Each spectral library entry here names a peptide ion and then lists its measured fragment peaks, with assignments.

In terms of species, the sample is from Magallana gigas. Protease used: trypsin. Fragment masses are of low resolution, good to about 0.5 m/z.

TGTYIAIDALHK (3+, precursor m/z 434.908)
323.06 ... 9.65
348.82 ... 12.23 <y6++ or y9+++>
376.38 ... 36.50
384.41 ... 13.61 <y7++>
408.66 ... 16.16
412.03 ... 16.69
414.34 ... 24.71
416.27 ... 26.17
417.30 ... 22.49
419.58 ... 9.60
422.81 ... 68.36
423.41 ... 13.26
425.17 ... 18.95
425.95 ... 21.07
428.19 ... 23.36
428.97 ... 35.79 <precursor-H2O+++>
440.90 ... 13.28 <y8++>
468.40 ... 19.62 <y4>
472.67 ... 12.73
496.87 ... 16.81
518.21 ... 9.87
522.36 ... 43.36 <y9++>
525.96 ... 68.31
527.02 ... 50.00
527.99 ... 23.95
537.14 ... 100.00
537.77 ... 32.50
538.38 ... 14.44
563.80 ... 11.90
569.53 ... 64.75
570.38 ... 9.77
572.89 ... 76.86 <y10++>
574.42 ... 13.00
583.36 ... 24.84 <y5>
589.26 ... 19.60
592.41 ... 44.70
593.70 ... 15.39
594.50 ... 10.85
601.42 ... 41.33 <y11++>
656.30 ... 9.99
Estimated probability: 0.99

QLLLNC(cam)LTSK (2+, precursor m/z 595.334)
234.22 ... 1.04
335.34 ... 1.96
338.24 ... 3.57 <b3-NH3>
355.26 ... 2.00
423.31 ... 1.90
430.29 ... 1.90
448.32 ... 1.17 <y4>
451.28 ... 3.53 <b4-NH3>
474.70 ... 3.14 <y8++>
475.39 ... 1.23
503.32 ... 1.91
560.33 ... 1.52
565.32 ... 1.73
569.05 ... 1.99
577.64 ... 3.89
578.53 ... 1.61
583.39 ... 1.08
586.46 ... 100.00 <precursor-H2O++>
587.29 ... 3.35
608.28 ... 5.12 <y5>
609.32 ... 1.99 <y5 iso1>
703.23 ... 1.27
705.41 ... 1.32
722.33 ... 13.45 <y6>
723.35 ... 3.96 <y6 iso1>
725.44 ... 1.15
835.45 ... 7.18 <y7>
836.38 ... 3.13 <y7 iso1>
846.53 ... 1.03
948.43 ... 4.02 <y8>
949.45 ... 2.09 <y8 iso1>
963.49 ... 1.48
Estimated probability: 0.99